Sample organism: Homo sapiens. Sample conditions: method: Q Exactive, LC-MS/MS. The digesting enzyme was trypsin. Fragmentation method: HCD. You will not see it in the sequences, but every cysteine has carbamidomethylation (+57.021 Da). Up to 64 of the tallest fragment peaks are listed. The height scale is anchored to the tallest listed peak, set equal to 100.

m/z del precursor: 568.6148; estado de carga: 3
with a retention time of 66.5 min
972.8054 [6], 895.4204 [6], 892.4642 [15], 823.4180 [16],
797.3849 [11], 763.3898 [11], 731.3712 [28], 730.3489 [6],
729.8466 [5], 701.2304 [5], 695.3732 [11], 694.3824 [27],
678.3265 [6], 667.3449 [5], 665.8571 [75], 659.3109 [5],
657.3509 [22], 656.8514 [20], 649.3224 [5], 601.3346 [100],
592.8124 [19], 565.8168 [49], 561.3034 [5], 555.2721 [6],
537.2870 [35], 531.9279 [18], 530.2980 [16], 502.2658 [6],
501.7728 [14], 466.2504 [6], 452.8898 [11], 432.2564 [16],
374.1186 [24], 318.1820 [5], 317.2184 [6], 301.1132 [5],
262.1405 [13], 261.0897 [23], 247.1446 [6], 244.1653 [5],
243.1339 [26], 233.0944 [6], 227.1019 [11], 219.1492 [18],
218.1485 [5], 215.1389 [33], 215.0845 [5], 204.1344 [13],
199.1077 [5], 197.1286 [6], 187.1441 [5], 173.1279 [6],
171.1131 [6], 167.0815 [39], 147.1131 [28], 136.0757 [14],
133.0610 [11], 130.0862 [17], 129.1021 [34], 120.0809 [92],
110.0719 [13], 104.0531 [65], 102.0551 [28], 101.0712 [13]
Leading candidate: (pyro)-QMMEAATRQIEERK
Assignment confidence: strong, 90%
Runners-up: nothing close
PTMs: cyclisation to pyroglutamate on the N-terminus; Precursor error: +5.6 ppm; Explained intensity: 54%; Protein's organism: Homo sapiens; Order not shown by the fragments: Q1-M2, T7-I10, E12-R13
Fragment matches:
972.8054 [6] [?], 895.4204 [6] [?], 892.4642 [15] [?], 823.4180 [16] [?],
797.3849 [11] [?], 763.3898 [11] [?], 731.3712 [28] [y_12²⁺], 730.3489 [6] [?],
729.8466 [5] [?], 701.2304 [5] [?], 695.3732 [11] [?], 694.3824 [27] [?],
678.3265 [6] [?], 667.3449 [5] [?], 665.8571 [75] [y_11²⁺], 659.3109 [5] [?],
657.3509 [22] [y_5-NH3], 656.8514 [20] [y_11-H2O²⁺], 649.3224 [5] [?], 601.3346 [100] [y_10²⁺],
592.8124 [19] [?], 565.8168 [49] [y_9²⁺], 561.3034 [5] [y_4], 555.2721 [6] [?],
537.2870 [35] [?], 531.9279 [18] [?], 530.2980 [16] [y_8²⁺], 502.2658 [6] [?],
501.7728 [14] [?], 466.2504 [6] [?], 452.8898 [11] [?], 432.2564 [16] [y_3],
374.1186 [24] [b_3], 318.1820 [5] [?], 317.2184 [6] [?], 301.1132 [5] [?],
262.1405 [13] [?], 261.0897 [23] [int. ME], 247.1446 [6] [?], 244.1653 [5] [?],
243.1339 [26] [int. IE], 233.0944 [6] [int. ME-CO], 227.1019 [11] [?], 219.1492 [18] [?],
218.1485 [5] [?], 215.1389 [33] [int. IE-CO], 215.0845 [5] [a_2], 204.1344 [13] [?],
199.1077 [5] [?], 197.1286 [6] [?], 187.1441 [5] [?], 173.1279 [6] [?],
171.1131 [6] [?], 167.0815 [39] [?], 147.1131 [28] [y_1], 136.0757 [14] [?],
133.0610 [11] [?], 130.0862 [17] [y_1-NH3], 129.1021 [34] [y_1-H2O], 120.0809 [92] [?],
110.0719 [13] [?], 104.0531 [65] [M immonium], 102.0551 [28] [E immonium], 101.0712 [13] [Q immonium]